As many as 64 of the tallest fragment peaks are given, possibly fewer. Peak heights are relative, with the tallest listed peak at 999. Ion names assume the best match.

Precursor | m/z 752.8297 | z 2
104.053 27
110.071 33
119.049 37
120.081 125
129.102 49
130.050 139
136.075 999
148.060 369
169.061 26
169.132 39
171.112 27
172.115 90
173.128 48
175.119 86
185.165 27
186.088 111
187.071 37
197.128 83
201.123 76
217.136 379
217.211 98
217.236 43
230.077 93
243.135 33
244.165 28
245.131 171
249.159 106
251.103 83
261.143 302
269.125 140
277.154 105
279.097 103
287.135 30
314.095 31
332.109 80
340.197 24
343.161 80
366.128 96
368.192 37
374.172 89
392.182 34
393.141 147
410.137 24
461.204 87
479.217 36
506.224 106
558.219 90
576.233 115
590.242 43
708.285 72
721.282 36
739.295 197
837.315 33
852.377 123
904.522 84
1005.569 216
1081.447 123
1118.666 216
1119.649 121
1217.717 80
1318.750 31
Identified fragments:
104.053 M immonium
130.050 y1-H2O
136.075 Y immonium
148.060 y1
217.136 a2
230.077 internal ND
243.135 y2-H2O
245.131 b2
249.159 internal YL-CO
251.103 internal DY-CO
261.143 y2
277.154 internal YL
279.097 internal DY
314.095 internal ESD-H2O
332.109 internal ESD
343.161 internal LND
366.128 internal SDY
374.172 b3
392.182 internal DYL
393.141 internal NDY
461.204 b4
506.224 internal DYLN
558.219 b5-H2O
576.233 b5
721.282 b6-H2O
739.295 b6
852.377 b7
1081.447 b9
Interpretation: MIESDYLNDYLE
P(correct): 0.99
PTMs: none
Molecular formula: C66H97N13O25S
Monoisotopic mass: 1503.6439 Da
Matched intensity: 66%
Cleavages seen: 9 of 11
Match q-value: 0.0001
Protein: Type-2 restriction enzyme (SMU_506, Q8DVI2)
Precursor neutral mass: 1503.645 Da

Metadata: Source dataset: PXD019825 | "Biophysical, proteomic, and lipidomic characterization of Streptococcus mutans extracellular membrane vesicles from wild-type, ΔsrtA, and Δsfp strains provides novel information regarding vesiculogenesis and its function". Material from Streptococcus mutans serotype C was analysed. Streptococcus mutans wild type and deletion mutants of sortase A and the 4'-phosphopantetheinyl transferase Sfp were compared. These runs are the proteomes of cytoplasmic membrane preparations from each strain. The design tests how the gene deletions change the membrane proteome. Sample details: material: cytoplasmic membrane; medium: Terleckyj defined medium; genotype: sfp deletion. Digestion: trypsin. Data were collected on Q Exactive HF.